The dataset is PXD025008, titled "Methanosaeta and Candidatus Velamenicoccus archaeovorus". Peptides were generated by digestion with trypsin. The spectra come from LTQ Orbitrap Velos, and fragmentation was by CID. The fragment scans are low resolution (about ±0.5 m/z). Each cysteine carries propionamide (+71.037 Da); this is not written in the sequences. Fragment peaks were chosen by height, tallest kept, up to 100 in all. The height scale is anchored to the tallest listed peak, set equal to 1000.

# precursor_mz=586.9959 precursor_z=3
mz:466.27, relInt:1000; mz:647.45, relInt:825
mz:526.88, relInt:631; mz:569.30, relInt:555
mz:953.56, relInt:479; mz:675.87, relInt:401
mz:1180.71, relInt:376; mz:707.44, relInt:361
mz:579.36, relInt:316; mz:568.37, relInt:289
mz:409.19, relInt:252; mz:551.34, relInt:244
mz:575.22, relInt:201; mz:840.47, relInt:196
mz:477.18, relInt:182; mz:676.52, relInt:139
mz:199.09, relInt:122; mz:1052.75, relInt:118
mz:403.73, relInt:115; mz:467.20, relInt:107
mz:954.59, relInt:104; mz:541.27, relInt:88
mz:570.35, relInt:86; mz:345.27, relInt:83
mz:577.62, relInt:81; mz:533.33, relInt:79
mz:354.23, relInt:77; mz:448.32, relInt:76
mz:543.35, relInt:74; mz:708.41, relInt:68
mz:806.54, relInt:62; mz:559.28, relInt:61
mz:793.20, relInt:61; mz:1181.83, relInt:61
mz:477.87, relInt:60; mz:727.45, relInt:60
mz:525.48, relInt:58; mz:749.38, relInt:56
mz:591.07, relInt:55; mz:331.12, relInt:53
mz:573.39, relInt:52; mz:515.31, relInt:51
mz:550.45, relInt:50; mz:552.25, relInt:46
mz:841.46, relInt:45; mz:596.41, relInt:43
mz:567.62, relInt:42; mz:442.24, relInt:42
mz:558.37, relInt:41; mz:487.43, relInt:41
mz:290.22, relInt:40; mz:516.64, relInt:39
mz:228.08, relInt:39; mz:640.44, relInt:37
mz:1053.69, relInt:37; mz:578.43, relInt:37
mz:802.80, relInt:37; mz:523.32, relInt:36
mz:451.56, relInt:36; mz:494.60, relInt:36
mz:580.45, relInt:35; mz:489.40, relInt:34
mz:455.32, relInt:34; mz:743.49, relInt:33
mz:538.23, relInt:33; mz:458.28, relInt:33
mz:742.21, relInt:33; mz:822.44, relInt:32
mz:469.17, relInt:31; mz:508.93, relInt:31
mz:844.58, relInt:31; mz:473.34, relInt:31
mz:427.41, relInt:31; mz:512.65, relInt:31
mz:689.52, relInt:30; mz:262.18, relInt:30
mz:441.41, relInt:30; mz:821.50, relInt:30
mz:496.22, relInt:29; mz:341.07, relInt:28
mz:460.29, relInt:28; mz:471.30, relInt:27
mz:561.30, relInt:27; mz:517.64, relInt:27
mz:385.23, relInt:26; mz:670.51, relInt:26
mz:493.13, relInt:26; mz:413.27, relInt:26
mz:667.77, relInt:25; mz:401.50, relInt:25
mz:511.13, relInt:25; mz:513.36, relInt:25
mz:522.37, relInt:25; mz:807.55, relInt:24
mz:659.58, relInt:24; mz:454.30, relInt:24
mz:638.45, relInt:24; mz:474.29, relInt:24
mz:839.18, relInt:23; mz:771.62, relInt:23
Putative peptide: VN[+0.9840]GGLVGEILVQLGFSR
Confidence: 95%
Calculated mass: 1757.9676 Da
Matched intensity: 59%
Bond coverage: 10 of 16
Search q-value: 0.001
Neutral mass: 1757.966 Da
Interpreted peaks: 262.18 -> y(2), 403.73 -> y(7)++, 409.19 -> y(3), 442.24 -> b(5), 460.29 -> y(8)++, 466.27 -> y(4), 467.20 -> y(4) isotope, 477.18 -> b(10)++, 523.32 -> b(6)-H2O, 526.88 -> b(11)++, 541.27 -> b(6), 561.30 -> y(5)-H2O, 579.36 -> y(5), 580.45 -> y(5) isotope, 647.45 -> b(13)++, 675.87 -> b(14)++, 707.44 -> y(6), 708.41 -> y(6) isotope, 727.45 -> b(8), 806.54 -> y(7), 807.55 -> y(7) isotope, 840.47 -> b(9), 841.46 -> b(9) isotope, 953.56 -> b(10), 954.59 -> b(10) isotope, 1052.75 -> b(11), 1053.69 -> b(11) isotope, 1180.71 -> b(12), 1181.83 -> b(12) isotope